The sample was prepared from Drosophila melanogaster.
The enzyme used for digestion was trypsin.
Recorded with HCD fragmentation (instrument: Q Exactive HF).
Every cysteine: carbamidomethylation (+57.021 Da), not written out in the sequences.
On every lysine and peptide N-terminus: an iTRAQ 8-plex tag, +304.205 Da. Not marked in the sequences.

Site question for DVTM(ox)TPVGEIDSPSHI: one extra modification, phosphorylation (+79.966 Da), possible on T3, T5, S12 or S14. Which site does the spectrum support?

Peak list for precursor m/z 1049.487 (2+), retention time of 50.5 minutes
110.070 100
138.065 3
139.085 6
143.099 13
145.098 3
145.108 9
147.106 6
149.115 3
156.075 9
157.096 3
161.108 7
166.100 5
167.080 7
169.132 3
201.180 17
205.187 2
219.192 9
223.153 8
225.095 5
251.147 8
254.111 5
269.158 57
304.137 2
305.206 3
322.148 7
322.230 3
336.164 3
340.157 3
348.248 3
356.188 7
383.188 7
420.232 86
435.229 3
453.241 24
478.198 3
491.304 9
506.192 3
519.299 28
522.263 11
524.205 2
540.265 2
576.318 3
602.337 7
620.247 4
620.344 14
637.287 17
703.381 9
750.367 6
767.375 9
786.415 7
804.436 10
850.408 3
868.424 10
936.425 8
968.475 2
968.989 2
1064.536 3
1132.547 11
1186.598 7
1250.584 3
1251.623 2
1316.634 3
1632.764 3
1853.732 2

The site that agrees with y3 at 356.188 and y4 at 453.241 is S12 and not S14. y5 at 620.247, b5 at 868.424 and b7 at 1064.536 can be matched with the modification on S12, but not with it on T5. S12 fits b3 at 620.344, b4 at 767.375 and b5 at 868.424; the alternative, T3, fails to. The modification is located at S12, i.e. DVTM(ox)TPVGEIDS(ph)PSHI.

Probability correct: 99%
Peak labels: 110.070 (imm. H); 157.096 (internal-VG); 225.095 (internal-SH); 251.147 (y2-H2O); 269.158 (y2); 304.137 (internal-PSH-H2O); 305.206 (whole tag); 322.148 (internal-PSH); 356.188 (y3); 383.188 (internal-PVGE); 420.232 (b1); 435.229 (y4-H2O); 453.241 (y4); 491.304 (a2); 519.299 (b2); 522.263 (y5-H3PO4); 602.337 (b3-H2O); 620.247 (y5); 620.344 (b3); 637.287 (y6-H3PO4); 703.381 (b4-CH4SO); 750.367 (y7-H3PO4); 767.375 (b4); 850.408 (b5-H2O); 868.424 (b5); 936.425 (y9-H3PO4); 1064.536 (b7); 1132.547 (y11-H3PO4); 1250.584 (b9)